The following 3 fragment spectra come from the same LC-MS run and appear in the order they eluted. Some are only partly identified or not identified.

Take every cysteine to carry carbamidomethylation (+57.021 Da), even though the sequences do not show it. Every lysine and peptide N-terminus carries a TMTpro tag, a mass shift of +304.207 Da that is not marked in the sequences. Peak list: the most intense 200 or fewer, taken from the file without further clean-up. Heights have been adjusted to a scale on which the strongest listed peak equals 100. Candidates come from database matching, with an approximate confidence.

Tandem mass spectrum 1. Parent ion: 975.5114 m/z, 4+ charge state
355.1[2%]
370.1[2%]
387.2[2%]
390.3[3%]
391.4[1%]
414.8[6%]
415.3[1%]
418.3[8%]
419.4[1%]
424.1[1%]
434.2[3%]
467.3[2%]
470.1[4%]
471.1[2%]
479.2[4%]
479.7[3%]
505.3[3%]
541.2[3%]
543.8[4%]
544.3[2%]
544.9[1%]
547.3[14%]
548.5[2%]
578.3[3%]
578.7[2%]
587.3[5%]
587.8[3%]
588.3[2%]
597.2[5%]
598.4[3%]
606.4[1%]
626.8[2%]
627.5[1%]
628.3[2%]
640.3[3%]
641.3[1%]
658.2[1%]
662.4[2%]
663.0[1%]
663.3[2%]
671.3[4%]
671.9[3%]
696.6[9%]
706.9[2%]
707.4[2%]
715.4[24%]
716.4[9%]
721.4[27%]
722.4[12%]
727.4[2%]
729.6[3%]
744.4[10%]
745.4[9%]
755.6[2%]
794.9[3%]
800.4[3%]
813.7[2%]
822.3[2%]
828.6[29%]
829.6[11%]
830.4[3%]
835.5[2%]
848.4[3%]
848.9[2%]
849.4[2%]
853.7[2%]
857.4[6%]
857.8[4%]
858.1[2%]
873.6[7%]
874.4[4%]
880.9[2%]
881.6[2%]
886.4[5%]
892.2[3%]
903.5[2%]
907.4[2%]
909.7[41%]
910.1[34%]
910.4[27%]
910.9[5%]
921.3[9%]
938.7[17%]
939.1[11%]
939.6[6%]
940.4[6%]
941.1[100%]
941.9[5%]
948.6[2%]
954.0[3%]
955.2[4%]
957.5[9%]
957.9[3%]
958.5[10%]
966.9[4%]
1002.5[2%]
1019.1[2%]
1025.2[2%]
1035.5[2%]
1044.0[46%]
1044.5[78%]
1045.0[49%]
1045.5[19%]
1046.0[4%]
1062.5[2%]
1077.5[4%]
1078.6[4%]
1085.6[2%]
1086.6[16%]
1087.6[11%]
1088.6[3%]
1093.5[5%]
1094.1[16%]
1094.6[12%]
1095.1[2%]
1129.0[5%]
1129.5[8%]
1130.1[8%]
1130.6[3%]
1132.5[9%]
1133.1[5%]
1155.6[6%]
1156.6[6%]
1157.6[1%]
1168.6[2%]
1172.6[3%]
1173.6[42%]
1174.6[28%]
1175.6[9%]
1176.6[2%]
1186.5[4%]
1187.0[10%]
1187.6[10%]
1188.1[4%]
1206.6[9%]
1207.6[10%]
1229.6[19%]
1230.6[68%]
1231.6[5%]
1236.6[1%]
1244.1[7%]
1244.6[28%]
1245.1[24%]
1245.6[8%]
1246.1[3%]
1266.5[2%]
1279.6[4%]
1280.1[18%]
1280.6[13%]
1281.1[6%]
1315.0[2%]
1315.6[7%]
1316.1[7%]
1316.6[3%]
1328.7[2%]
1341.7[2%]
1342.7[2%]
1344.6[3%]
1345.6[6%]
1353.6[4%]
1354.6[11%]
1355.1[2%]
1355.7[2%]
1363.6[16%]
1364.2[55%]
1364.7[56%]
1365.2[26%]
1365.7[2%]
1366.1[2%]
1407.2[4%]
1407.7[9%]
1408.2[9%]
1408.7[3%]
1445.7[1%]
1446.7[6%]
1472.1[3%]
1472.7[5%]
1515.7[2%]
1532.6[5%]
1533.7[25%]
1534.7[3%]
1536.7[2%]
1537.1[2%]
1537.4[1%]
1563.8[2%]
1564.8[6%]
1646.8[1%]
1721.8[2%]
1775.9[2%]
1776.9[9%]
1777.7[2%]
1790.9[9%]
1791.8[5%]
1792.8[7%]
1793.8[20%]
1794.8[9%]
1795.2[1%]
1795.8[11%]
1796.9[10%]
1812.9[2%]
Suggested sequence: none found

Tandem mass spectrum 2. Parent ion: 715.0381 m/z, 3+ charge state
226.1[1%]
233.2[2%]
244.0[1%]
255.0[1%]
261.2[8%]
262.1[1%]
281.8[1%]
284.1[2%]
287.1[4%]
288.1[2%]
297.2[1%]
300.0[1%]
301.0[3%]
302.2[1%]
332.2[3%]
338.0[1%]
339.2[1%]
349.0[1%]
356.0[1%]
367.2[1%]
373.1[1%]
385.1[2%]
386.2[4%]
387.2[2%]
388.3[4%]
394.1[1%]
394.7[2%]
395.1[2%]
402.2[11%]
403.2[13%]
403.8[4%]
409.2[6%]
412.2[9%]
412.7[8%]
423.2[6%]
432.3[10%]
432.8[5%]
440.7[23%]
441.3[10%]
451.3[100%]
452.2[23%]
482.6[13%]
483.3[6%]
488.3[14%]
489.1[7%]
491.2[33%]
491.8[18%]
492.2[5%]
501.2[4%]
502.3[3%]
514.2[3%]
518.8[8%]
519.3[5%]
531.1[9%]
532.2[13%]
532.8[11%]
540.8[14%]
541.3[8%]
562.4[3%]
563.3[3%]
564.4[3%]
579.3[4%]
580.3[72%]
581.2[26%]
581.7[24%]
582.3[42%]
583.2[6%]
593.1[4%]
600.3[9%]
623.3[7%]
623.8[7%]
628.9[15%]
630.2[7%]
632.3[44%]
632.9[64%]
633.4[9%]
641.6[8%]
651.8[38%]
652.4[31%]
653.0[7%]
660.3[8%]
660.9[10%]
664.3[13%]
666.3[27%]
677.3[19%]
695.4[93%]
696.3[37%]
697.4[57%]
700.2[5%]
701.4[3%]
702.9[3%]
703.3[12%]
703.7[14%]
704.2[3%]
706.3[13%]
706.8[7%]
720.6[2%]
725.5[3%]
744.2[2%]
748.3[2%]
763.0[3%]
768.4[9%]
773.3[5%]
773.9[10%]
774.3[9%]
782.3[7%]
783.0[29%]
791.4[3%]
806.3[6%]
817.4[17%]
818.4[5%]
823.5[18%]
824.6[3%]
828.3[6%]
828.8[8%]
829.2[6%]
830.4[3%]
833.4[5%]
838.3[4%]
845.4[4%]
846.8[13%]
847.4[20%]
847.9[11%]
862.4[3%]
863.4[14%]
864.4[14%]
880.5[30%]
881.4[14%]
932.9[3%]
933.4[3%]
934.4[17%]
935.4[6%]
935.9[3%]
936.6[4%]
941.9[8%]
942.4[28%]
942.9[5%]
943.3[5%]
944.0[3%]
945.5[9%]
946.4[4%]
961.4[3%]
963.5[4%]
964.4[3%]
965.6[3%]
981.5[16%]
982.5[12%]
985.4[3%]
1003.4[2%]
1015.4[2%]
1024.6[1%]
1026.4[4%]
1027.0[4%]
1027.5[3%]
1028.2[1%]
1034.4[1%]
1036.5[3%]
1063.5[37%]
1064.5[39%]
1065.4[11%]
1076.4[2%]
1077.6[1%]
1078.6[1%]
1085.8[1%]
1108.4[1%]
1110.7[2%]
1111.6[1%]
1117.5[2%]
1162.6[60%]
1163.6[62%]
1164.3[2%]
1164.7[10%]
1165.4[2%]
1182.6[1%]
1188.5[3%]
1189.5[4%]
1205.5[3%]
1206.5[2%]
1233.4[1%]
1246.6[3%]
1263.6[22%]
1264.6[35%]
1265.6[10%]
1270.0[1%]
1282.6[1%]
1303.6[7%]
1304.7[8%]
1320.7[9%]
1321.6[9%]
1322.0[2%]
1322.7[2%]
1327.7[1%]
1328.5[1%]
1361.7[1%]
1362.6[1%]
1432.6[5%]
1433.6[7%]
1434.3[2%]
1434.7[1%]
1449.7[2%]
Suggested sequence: unknown

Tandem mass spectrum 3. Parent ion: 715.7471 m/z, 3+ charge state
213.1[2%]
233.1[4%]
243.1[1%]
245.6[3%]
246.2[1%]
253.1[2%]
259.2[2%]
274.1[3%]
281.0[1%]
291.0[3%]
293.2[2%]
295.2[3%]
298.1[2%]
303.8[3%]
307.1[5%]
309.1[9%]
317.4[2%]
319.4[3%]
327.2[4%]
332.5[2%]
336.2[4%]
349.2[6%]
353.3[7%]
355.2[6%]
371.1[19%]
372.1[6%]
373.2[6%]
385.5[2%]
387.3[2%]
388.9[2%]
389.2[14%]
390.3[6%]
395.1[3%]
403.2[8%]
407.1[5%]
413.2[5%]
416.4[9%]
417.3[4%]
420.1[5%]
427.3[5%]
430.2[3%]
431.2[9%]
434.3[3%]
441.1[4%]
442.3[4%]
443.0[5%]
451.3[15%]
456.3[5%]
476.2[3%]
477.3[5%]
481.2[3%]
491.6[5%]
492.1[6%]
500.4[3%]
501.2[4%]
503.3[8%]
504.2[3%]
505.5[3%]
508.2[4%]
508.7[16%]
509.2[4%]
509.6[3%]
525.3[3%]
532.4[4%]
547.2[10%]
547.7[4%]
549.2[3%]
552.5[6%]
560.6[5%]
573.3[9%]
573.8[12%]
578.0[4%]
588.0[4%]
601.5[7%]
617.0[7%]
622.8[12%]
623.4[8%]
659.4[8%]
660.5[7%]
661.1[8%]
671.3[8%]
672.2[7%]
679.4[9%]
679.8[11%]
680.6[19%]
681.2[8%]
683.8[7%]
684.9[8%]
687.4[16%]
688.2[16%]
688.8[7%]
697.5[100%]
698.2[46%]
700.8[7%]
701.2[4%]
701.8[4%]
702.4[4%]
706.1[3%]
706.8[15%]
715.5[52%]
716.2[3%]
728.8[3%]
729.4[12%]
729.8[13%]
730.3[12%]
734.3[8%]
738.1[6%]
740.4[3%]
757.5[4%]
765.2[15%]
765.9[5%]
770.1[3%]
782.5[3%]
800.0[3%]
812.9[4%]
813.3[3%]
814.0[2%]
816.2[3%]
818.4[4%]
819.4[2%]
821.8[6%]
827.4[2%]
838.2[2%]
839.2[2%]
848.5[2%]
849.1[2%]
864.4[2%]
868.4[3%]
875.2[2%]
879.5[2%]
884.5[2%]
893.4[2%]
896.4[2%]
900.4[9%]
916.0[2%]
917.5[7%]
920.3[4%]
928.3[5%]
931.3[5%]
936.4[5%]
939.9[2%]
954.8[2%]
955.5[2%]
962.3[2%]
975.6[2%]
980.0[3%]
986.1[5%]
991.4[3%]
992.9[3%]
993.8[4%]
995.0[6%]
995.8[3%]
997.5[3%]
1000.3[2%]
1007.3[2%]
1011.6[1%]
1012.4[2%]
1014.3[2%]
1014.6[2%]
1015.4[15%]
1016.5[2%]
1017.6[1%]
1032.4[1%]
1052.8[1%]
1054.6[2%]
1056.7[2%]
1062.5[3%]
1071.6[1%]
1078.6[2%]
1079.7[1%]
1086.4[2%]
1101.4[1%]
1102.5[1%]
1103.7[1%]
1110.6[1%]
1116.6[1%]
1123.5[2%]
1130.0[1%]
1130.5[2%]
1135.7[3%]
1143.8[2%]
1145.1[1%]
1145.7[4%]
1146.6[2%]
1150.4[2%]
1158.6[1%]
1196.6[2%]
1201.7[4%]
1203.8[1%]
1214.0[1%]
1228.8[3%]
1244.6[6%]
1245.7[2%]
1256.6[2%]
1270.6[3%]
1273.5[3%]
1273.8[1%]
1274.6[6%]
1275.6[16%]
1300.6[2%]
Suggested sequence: ITGLEVVEVNVAINDVR via the M+1 peak
Estimated confidence: probable
Alternative assignments: none found
Assignments: 274.1 is y2, 371.1 is y3-H2O, 372.1 is y3-H2O 13C, 389.2 is y3, 503.3 is y4, 504.2 is y4 13C, 573.8 is b8^2, 622.8 is b9^2, 679.8 is b10^2, 687.4 is y6, 729.8 is b11^2, 765.2 is b12^2, 818.4 is b5, 819.4 is b5 13C, 900.4 is y8, 917.5 is b6, 1145.7 is b8, 1146.6 is b8 13C

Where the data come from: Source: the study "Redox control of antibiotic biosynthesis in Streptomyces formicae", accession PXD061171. The sample is from Streptomyces formicae. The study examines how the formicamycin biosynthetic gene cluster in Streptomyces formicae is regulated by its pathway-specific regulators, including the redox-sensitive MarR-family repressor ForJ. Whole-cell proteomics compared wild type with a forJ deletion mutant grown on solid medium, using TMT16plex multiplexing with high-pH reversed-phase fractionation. The sample: material: whole-cell biomass; medium: SFM agar; time: 5 days growth. The peptides result from digestion with trypsin. Acquisition: CID on Orbitrap Eclipse. Fragment masses are of low resolution, good to about 0.5 m/z.